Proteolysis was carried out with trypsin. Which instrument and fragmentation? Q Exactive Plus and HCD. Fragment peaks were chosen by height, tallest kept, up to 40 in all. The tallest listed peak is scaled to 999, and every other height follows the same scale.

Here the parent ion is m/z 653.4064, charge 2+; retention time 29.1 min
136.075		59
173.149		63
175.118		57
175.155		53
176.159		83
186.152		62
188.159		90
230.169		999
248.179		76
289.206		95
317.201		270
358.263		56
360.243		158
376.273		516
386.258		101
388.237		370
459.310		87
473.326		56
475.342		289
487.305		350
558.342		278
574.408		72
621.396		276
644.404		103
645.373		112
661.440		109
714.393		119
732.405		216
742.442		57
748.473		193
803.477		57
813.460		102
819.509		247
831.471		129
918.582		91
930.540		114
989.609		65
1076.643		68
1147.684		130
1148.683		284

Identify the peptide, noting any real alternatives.
[TMT6plex]-SAVASSVVK[TMT6plex]
ID confidence: 0.99

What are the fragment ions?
[(230.169, "whole tag"), (376.273, "y1"), (388.237, "b2"), (487.305, "b3"), (475.342, "y2"), (558.342, "b4"), (317.201, "b1"), (819.509, "y6"), (732.405, "b6"), (748.473, "y5"), (360.243, "a2"), (831.471, "b7"), (714.393, "b6-H2O"), (930.540, "b8"), (645.373, "b5"), (661.440, "y4"), (644.404, "parent-H2O^2+"), (813.460, "b7-H2O"), (289.206, "a1"), (918.582, "y7"), (459.310, "a3"), (574.408, "y3"), (989.609, "y8"), (803.477, "a7"), (358.263, "y1-H2O")]

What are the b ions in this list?
b1, b2, b3, b4, b5, b6, b7 and b8.